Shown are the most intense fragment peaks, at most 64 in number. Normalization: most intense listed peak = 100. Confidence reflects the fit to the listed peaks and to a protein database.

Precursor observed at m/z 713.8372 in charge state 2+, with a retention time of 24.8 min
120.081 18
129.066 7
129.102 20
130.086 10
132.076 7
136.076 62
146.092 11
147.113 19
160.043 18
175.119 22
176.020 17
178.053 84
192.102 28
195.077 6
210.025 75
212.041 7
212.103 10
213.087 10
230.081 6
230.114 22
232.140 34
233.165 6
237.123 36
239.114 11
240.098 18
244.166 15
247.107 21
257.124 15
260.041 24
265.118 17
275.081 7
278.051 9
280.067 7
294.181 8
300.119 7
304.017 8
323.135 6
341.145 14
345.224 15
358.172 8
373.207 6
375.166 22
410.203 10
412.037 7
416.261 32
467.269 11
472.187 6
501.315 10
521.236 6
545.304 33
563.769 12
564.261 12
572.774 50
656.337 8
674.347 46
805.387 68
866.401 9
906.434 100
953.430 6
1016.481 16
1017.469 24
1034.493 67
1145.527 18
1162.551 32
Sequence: YTQQTMEEALGR
Confidence in the match: 99%
Modified residues: none
Theoretical neutral mass: 1425.6558 Da
Precursor error: +2.8 ppm
Explained intensity: 58%
Cleavages seen: 10 of 11
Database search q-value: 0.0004
Source protein: von Willebrand factor A domain-containing protein 5A (VWA5A, O00534)
Annotation:
ion	m/z
y1	175.119
y2	232.140
y3	345.224
y4	416.261
y5	545.304
y6	674.347
y7	805.387
y8	906.434
y9	1034.493
y10	1162.551
b2	265.118
b4	521.236
y6-H2O	656.337
y9-H2O	1016.481
y9-NH3	1017.469
y10-NH3	1145.527
y10-H2O(2+)	572.774
b2-H2O	247.107
b3-H2O	375.166
a2	237.123
int. TQ-H2O	212.103
int. TQ	230.114
int. QQ	257.124
int. TQQ	358.172
immonium Y	136.076

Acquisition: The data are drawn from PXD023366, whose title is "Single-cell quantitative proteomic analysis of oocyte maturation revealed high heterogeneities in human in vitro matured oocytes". Taxonomy: Homo sapiens. Sample conditions: material: oocyte (single cell); time: metaphase II; treatment: in vivo maturation. The peptides result from digestion with trypsin. The mass spectrometer used was Q Exactive HF, with HCD as the fragmentation method.